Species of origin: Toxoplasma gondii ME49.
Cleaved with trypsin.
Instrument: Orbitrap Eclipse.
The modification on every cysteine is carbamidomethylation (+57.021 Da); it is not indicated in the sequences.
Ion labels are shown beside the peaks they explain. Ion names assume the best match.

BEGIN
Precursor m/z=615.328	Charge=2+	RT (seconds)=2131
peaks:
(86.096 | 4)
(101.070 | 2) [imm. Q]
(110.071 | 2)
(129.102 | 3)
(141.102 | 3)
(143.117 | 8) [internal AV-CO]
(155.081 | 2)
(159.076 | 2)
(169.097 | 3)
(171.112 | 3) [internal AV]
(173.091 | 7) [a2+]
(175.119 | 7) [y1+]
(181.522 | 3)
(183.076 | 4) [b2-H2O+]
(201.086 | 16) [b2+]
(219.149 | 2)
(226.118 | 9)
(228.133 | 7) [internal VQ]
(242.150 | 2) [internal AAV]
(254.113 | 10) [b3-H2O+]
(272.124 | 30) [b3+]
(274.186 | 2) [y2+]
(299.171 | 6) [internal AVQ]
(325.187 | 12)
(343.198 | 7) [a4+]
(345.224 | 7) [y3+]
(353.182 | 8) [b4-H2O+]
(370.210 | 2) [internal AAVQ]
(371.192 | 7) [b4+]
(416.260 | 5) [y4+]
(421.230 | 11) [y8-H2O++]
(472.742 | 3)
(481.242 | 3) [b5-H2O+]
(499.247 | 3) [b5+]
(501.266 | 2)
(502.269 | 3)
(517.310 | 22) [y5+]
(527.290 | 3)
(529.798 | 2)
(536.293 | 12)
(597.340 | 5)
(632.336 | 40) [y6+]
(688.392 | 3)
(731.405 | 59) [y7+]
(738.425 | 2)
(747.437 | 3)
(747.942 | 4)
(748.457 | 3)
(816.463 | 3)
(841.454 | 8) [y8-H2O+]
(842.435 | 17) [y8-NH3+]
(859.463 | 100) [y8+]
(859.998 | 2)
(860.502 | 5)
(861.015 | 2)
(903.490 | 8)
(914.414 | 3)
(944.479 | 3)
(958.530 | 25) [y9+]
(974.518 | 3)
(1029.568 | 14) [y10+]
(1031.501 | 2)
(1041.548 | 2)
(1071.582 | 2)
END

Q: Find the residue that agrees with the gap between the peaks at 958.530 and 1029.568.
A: Peak-to-peak difference 71.038; matches alanine (A), residue mass 71.037.

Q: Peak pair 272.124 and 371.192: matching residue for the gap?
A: For a gap of 99.068, the match is valine (V), with residue mass 99.068.

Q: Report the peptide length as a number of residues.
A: Peptide length = 12 residues.

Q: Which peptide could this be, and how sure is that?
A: EAAVQVDTAAVR
Match confidence: 99%